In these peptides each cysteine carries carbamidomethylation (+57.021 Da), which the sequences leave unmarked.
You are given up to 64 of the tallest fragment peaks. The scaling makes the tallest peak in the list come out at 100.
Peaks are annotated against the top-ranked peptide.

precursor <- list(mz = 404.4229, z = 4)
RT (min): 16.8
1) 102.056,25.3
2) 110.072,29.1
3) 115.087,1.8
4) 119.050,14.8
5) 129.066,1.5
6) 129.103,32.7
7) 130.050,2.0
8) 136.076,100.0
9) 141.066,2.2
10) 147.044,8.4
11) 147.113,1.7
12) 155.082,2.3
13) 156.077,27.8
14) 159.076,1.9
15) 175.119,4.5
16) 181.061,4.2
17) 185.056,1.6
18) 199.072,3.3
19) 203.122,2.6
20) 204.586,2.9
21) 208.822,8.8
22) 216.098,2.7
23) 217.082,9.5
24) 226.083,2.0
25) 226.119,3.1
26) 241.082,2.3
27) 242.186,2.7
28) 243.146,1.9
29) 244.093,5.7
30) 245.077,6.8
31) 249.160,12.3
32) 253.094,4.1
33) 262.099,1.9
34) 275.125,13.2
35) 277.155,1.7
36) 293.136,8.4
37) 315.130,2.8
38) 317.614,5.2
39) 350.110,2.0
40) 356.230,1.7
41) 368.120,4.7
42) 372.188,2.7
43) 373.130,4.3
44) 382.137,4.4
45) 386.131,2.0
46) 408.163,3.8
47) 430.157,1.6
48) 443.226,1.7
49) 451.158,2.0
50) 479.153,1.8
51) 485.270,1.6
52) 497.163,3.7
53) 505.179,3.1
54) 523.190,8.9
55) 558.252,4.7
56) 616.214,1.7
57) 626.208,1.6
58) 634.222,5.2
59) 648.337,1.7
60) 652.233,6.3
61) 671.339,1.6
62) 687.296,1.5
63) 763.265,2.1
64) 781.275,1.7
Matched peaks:
136.076,immonium Y
110.072,immonium H
156.077,y(1)
102.056,immonium E
275.125,y(2)-H2O
249.160,a(2)
217.082,internal-DE-CO
523.190,y(4)
293.136,y(2)
245.077,internal-DE
652.233,y(5)
244.093,internal-NE
634.222,y(5)-H2O
317.614,y(5)-H2O 2+
368.120,internal-DDH
382.137,y(6)-H2O 2+
253.094,y(4)-H2O 2+
408.163,y(3)
497.163,internal-EDDH
505.179,y(4)-H2O
204.586,y(3) 2+
315.130,internal-NEA
242.186,internal-LK
372.188,internal-KNE
216.098,internal-NE-CO
763.265,y(6)-H2O
226.083,internal-NE-H2O
243.146,internal-KN
262.099,y(4) 2+
648.337,b(5)
356.230,internal-LKN
277.155,b(2)
781.275,y(6)
443.226,internal-KNEA
430.157,internal-NEAD
485.270,internal-LKNE
Potential peptides:
1. YLKNEADEEDDHH (confidence 99%)
Modifications: none
Elemental formula: C67H95N19O28
Cleavages seen: 8 of 12
Source protein: Glycine cleavage system H protein (A0A1I8H0W8)
Location: 165-177
Protein's organism: Macrostomum lignano
Measured neutral mass: 1613.662 Da

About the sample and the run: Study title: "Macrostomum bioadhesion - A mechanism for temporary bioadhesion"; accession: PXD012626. organism=Macrostomum lignano. Experimental condition: strain: DV1; material: tail tissue; extract: deglycosylated. The proteins underwent trypsin digestion. Spectra from Q Exactive, fragmentation method HCD.